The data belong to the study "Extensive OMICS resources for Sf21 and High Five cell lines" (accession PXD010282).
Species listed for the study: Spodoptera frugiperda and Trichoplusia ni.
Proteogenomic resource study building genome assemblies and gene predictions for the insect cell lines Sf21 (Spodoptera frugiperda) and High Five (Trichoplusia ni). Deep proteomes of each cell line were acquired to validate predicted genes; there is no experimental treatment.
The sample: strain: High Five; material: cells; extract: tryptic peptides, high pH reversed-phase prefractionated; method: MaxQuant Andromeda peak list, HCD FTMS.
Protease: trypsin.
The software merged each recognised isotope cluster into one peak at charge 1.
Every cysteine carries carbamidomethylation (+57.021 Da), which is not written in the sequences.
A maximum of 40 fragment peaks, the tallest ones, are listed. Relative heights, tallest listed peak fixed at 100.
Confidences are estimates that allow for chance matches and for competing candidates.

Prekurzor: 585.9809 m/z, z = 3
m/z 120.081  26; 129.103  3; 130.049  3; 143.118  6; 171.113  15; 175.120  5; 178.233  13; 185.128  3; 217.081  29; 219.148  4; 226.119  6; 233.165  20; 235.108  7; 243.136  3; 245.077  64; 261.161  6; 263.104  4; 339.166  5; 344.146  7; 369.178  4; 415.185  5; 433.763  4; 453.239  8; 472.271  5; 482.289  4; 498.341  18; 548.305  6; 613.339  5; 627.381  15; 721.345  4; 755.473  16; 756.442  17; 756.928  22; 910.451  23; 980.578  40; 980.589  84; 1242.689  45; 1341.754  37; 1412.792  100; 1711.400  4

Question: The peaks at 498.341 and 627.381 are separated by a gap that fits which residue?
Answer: Here the gap is 129.040, a match for glutamate (E) with its residue mass of 129.043.

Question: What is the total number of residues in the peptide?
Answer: Number of residues: 15.

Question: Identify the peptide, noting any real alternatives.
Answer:
1) N[Deamidated]EVAVFDPQKEPLLR	probable

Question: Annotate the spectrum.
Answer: y12 (1412.792) | y8 (980.589) | b2 (245.077) | y10 (1242.689) | y11 (1341.754) | a2 (217.081) | imm(F) (120.081) | y4 (498.341) | y13^2+ (756.442) | y6 (755.473) | y5 (627.381) | internal-VA (171.113) | internal-FD-CO (235.108) | b3 (344.146) | y9^2+ (548.305) | internal-PQ (226.119) | internal-VA-CO (143.118) | y10-NH3^2+ (613.339) | b4 (415.185) | y1 (175.120) | y7-NH3^2+ (433.763) | y8-NH3^2+ (482.289) | internal-FD (263.104)

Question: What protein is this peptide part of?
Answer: ribonucleoside-diphosphate reductase (LOC113496347, A0A7E5VSQ2, Trichoplusia ni), residues 51 to 65.

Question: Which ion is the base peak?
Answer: The peak at m/z 1412.792 belongs to y12, i.e. the last 12 residues (AVFDPQKEPLLR), charge 1+.

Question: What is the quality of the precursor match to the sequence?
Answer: We calculate m/z 585.9807, so the error is +0.3 ppm.